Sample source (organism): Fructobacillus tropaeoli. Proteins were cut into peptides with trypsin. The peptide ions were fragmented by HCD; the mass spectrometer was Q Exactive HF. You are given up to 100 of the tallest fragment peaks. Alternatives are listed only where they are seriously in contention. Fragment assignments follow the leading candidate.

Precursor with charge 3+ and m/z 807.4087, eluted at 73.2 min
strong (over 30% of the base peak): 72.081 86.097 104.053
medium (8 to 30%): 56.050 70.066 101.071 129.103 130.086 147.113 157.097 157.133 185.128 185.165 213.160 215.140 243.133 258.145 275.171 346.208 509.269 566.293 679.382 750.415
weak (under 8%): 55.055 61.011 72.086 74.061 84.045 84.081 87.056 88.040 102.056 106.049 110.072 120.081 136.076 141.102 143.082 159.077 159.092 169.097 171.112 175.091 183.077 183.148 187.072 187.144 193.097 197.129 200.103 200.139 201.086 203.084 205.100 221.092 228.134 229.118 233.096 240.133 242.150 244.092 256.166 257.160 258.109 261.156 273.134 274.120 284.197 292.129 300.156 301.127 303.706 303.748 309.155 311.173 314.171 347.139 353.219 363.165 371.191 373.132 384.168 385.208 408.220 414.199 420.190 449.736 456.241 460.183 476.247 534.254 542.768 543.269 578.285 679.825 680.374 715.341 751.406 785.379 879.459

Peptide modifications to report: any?
No.

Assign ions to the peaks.
72.081 V immonium, 74.061 y1++, 84.045 E-H2O immonium, 84.081 K-NH3 immonium, 86.097 L/I immonium, 87.056 N immonium, 88.040 D immonium, 101.071 Q immonium, 102.056 E immonium, 104.053 M immonium, 129.103 y1-H2O, 130.086 y1-NH3, 136.076 Y immonium, 143.082 internal AA, 147.113 y1, 157.133 internal LA-CO, 159.077 internal AD-CO, 171.112 internal VA, 175.091 internal AM-CO, 183.077 internal EA-H2O, 185.128 internal LA, 185.165 a2, 187.072 internal AD, 193.097 internal GY-CO, 200.103 internal AQ, 200.139 internal NL-CO, 201.086 internal EA, 203.084 internal AM, 213.160 b2, 215.140 internal LE-CO, 221.092 internal GY, 228.134 internal NL, 242.150 internal ALG, 243.133 internal LE, 244.092 internal AGD, 256.166 internal AAL, 257.160 y2-H2O, 258.109 internal ADA, 258.145 y2-NH3, 274.120 internal AMA, 275.171 y2, 284.197 b3, 292.129 internal GYA, 300.156 internal LAD, 314.171 internal ALE, 346.208 y3, 363.165 internal YAQ, 371.191 internal LADA, 385.208 internal AALE, 414.199 internal NLAD, 420.190 internal GYAQ, 456.241 b5, 509.269 y4, 566.293 y5, 679.382 y6, 750.415 y7, 785.379 b8, 879.459 y8

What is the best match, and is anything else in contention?
LVAGDSQNLADAMAALEALGYAQK - firm

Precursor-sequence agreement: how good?
That is an error of -0.4 ppm, since the calculated m/z is 807.4091.

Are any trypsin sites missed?
Zero missed sites.

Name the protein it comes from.
Holliday junction branch migration complex subunit RuvA (ruvA, A0A3F3GZY5), residues 154 to 177.

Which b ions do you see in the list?
b2, b3, b5 and b8.